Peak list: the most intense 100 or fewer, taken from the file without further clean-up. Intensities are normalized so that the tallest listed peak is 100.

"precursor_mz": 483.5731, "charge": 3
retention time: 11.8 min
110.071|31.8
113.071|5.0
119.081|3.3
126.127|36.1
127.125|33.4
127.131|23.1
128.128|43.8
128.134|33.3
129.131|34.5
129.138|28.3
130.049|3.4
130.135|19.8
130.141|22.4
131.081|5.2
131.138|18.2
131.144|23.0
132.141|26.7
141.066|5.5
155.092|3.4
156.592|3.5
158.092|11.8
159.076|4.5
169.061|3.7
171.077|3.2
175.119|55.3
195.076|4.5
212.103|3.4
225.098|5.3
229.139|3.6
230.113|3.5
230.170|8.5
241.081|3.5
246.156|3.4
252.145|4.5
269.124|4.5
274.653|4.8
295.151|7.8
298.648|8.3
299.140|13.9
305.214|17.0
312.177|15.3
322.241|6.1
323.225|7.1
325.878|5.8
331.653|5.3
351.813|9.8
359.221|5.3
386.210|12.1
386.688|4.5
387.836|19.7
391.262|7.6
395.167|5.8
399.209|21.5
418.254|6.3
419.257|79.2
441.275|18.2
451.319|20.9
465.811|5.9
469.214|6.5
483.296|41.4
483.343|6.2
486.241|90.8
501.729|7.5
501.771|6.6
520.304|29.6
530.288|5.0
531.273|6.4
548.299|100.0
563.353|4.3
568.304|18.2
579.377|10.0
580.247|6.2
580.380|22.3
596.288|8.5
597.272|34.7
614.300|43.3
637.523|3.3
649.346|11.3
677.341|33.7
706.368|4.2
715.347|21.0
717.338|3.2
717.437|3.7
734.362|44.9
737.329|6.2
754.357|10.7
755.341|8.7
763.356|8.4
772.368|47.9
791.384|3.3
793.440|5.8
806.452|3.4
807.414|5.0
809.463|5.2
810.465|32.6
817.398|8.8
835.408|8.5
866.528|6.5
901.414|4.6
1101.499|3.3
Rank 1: [TMTpro]-NEEGTQSSHR [very strong, 99%]
Calculated mass: 1447.6976 Da
Precursor error: -0.1 ppm
Matched intensity: 75%
Protein: Endosomal/lysosomal proton channel TMEM175 (Tmem175, Q9CXY1)
Taxon: Mus musculus
Annotated peaks:
175.12,y1+
312.18,y2+
156.59,y2++
399.21,y3+
486.24,y4+
614.30,y5+
715.35,y6+
772.37,y7+
386.69,y7++
901.41,y8+
419.26,b1+
548.30,b2+
677.34,b3+
734.36,b4+
835.41,b5+
158.09,y1-NH3+
295.15,y2-NH3+
469.21,y4-NH3+
596.29,y5-H2O+
597.27,y5-NH3+
298.65,y5-H2O++
299.14,y5-NH3++
754.36,y7-H2O+
755.34,y7-NH3+
530.29,b2-H2O+
531.27,b2-NH3+
717.34,b4-NH3+
817.40,b5-H2O+
391.26,a1+
520.30,a2+
649.35,a3+
706.37,a4+
807.41,a5+
131.08,internal-GT-CO
141.07,internal-GT-H2O
159.08,internal-GT
212.10,internal-TQ-H2O
225.10,internal-SH
230.11,internal-TQ
110.07,imm H
305.21,intact tag
126.13,tag reporter
127.13,tag reporter
127.13,tag reporter
128.13,tag reporter
128.13,tag reporter
129.13,tag reporter
129.14,tag reporter
130.14,tag reporter
130.14,tag reporter
131.14,tag reporter
131.14,tag reporter
132.14,tag reporter

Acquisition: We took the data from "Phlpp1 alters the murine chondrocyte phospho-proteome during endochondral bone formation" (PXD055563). Organism of origin: Mus musculus. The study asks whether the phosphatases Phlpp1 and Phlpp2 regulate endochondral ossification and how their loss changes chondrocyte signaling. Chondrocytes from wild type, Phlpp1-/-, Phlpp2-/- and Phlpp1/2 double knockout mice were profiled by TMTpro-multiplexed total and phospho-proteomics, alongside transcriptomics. Conditions of this sample: material: chondrocytes; extract: total protein (unenriched); fraction: 05. Proteolysis: trypsin. Data were collected on Orbitrap Fusion Lumos.